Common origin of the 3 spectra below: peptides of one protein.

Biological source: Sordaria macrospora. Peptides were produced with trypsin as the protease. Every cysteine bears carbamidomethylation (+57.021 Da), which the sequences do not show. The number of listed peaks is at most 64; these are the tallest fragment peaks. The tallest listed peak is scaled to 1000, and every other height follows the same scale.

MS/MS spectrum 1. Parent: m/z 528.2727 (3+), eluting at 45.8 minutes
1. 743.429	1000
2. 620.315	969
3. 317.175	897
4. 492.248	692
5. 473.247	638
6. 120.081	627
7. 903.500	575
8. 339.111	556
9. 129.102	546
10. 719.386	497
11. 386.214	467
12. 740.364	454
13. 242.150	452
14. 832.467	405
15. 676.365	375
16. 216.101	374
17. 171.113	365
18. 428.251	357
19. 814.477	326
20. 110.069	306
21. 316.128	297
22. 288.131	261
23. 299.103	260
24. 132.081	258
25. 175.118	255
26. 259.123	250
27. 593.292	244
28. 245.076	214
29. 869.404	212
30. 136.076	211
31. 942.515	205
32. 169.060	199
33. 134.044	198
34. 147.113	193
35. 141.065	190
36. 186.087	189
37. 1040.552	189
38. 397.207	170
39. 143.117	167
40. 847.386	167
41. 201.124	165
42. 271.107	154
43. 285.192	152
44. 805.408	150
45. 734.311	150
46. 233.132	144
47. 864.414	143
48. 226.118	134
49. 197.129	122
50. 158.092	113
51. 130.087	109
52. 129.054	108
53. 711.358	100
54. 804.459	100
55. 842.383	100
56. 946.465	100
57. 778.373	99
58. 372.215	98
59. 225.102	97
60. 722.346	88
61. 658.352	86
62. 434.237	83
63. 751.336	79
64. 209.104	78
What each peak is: y5 at 620.32, y4 at 473.25, imm. F at 120.08, y8 at 903.50, y6 at 719.39, y3 at 386.21, y7 at 832.47, y1 at 175.12, b2-NH3 at 169.06, b2 at 186.09, y9 at 1040.55, b8-NH3 at 847.39, b7-NH3 at 734.31, b8 at 864.41, a2 at 158.09, b9-NH3 at 946.47, b7 at 751.34
Matches:
1. ANDEIHALVFSPNR: 99%

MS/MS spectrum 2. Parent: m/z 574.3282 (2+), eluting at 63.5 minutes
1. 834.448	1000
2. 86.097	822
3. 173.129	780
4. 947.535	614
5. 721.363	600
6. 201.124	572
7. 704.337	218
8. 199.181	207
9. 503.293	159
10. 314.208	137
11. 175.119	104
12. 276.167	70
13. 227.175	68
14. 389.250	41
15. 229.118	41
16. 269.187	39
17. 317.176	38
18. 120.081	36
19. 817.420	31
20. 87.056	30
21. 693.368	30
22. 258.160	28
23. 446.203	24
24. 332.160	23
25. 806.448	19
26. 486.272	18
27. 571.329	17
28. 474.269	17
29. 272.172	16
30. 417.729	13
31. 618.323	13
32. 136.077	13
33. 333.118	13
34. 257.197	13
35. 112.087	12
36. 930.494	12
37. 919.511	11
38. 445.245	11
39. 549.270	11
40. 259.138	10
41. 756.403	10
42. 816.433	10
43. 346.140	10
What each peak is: y6 at 834.45, imm. L/I at 86.10, a2 at 173.13, y7 at 947.54, y5 at 721.36, b2 at 201.12, y5-NH3 at 704.34, internal LI-CO at 199.18, y4 at 503.29, b3 at 314.21, y1 at 175.12, y2 at 276.17, internal LI at 227.18, y3 at 389.25, y6-NH3 at 817.42, imm. N at 87.06, internal IW[+31.9898]N at 446.20, internal IW[+31.9898] at 332.16, y4-NH3 at 486.27, y7^2 at 474.27, y6^2 at 417.73, internal W[+31.9898]N at 333.12, imm. R-NH3 at 112.09, internal IIW[+31.9898] at 445.25, y2-NH3 at 259.14, y6-H2O at 816.43
Matches:
1. SLIIW[+31.9898]NLTR: 90%

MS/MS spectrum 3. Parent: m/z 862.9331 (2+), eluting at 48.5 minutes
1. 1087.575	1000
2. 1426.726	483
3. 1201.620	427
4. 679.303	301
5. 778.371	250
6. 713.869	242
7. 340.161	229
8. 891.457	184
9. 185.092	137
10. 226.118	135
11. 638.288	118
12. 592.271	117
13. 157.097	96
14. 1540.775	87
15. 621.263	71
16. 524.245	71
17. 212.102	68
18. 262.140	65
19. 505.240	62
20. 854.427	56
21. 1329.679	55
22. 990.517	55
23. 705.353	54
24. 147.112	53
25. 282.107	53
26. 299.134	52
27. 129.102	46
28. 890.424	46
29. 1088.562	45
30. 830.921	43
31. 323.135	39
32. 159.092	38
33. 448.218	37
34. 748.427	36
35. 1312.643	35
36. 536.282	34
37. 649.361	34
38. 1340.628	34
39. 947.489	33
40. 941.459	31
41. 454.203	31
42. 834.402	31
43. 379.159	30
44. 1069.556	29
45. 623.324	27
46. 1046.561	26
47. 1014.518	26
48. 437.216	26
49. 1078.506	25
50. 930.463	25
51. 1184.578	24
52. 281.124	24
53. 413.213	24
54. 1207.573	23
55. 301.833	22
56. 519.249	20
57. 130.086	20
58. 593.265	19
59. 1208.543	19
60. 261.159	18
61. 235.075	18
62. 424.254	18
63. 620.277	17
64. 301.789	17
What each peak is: y10 at 1087.58, y13 at 1426.73, y11 at 1201.62, y6 at 679.30, y7 at 778.37, y13^2 at 713.87, internal NPQ at 340.16, y8 at 891.46, b2 at 185.09, internal PQ at 226.12, b6 at 638.29, y5 at 592.27, a2 at 157.10, y14 at 1540.78, b6-NH3 at 621.26, b5 at 524.25, internal PN at 212.10, y2 at 262.14, y4 at 505.24, p-NH3^2 at 854.43, y12 at 1329.68, y9 at 990.52, y13-NH3^2 at 705.35, y1 at 147.11, b3-NH3 at 282.11, b3 at 299.13, y1-H2O at 129.10, imm. W at 159.09, y3 at 448.22, y12-NH3 at 1312.64, internal PQNPV at 536.28, internal PQNPVI at 649.36, b9 at 947.49, internal NPQN at 454.20, b8 at 834.40, b4-NH3 at 379.16, y10-H2O at 1069.56, b10 at 1046.56, internal PNPQ at 437.22, b9-NH3 at 930.46, b3-H2O at 281.12, y1-NH3 at 130.09, internal NPVI at 424.25, b6-H2O at 620.28
Matches:
1. SPNPQNPVIVSSGWDK: 99%

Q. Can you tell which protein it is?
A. Guanine nucleotide-binding protein subunit beta-like protein (SMACR_07639, A0A8S9A073).

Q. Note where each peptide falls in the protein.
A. SLIIWNLTR (39-47), SPNPQNPVIVSSGWDK (157-172), ANDEIHALVFSPNR (232-245).

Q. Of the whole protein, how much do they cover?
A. Of the 316 residues in the protein, the peptides cover 39, or 12%.